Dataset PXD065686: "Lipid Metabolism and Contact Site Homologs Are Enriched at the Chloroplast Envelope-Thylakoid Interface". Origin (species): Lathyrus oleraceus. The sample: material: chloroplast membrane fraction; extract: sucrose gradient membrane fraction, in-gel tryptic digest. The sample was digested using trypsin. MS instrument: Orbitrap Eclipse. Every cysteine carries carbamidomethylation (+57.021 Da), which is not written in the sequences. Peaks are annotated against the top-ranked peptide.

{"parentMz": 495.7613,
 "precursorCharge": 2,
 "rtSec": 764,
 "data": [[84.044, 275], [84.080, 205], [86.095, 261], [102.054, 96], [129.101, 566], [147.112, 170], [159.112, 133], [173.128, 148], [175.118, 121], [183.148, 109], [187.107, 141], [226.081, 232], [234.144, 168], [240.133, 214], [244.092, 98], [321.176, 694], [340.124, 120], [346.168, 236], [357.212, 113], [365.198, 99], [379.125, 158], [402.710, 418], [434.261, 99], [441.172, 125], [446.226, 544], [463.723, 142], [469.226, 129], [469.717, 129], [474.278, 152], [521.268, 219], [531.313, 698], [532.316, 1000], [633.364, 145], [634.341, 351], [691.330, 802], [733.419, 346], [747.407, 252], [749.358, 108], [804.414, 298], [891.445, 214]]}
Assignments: y1 175.118, y4 474.278, y6 691.330, y6^2 346.168, y7 804.414, y7^2 402.710, y8 891.445, y8^2 446.226, b2 187.107, b4 357.212, a2 159.112, Imm-K-17 84.080, Imm-L/I 86.095
Rank 1: VSLGCGNKR
Reliability: secure
Chemical formula: C39H71N15O13S; Theoretical neutral mass: 989.5076 Da; Matched intensity: 35%; Cleavages seen: 6 of 8; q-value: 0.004; Protein: Thylakoid lumenal protein TL20.3, chloroplastic (KIW84_025236, A0A9D4YLC0); Species: Pisum sativum; Measured neutral mass: 989.508 Da